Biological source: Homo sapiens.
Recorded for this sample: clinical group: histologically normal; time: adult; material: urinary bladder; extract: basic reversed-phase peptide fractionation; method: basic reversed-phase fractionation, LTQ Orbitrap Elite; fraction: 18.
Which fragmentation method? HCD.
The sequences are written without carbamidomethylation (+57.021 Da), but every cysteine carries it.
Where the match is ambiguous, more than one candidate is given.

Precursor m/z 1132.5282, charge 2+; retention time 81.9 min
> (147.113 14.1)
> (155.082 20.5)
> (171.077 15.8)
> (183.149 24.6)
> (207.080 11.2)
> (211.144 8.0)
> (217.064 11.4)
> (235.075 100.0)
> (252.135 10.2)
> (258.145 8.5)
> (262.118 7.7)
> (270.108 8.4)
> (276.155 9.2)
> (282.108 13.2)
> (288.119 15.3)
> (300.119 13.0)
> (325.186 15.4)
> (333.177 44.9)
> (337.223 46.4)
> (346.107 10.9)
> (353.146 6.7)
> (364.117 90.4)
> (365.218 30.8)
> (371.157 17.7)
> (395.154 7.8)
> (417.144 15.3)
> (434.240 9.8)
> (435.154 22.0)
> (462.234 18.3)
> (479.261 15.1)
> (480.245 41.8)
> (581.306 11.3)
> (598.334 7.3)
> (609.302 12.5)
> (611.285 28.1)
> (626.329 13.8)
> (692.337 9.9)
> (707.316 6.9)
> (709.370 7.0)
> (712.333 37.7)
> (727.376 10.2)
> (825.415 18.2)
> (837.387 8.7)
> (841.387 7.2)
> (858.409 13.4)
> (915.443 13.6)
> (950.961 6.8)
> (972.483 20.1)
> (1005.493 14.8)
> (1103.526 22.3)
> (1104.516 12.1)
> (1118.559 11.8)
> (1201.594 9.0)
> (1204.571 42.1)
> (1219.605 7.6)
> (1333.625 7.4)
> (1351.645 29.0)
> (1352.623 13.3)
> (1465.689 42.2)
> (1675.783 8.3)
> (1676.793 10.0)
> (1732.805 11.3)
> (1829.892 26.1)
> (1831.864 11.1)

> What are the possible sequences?
M[Oxidation]SEAPGPINFTMFLTMFGEK
Probability: 99%

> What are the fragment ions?
147.113	y1
276.155	y2
333.177	y3
480.245	y4
611.285	y5
712.333	y6
825.415	y7
972.483	y8
1103.526	y9
1204.571	y10
1351.645	y11
1465.689	y12
1829.892	y16
915.443	y16^2
950.961	y17^2
235.075	b2
364.117	b3
435.154	b4
258.145	y2-H2O
462.234	y4-H2O
1333.625	y11-H2O
858.409	y15-NH3^2
171.077	b2-CH4SO
217.064	b2-H2O
300.119	b3-CH4SO
346.107	b3-H2O
371.157	b4-CH4SO
417.144	b4-H2O
207.080	a2
155.082	int PG
183.149	int PI-CO
211.144	int PI
252.135	int PGP
262.118	int NF
270.108	int SEA-H2O
288.119	int SEA
325.186	int PIN
365.218	int PGPI
479.261	int PGPIN
626.329	int PGPINF

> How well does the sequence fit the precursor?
+2.4 ppm, based on a calculated m/z of 1132.5254.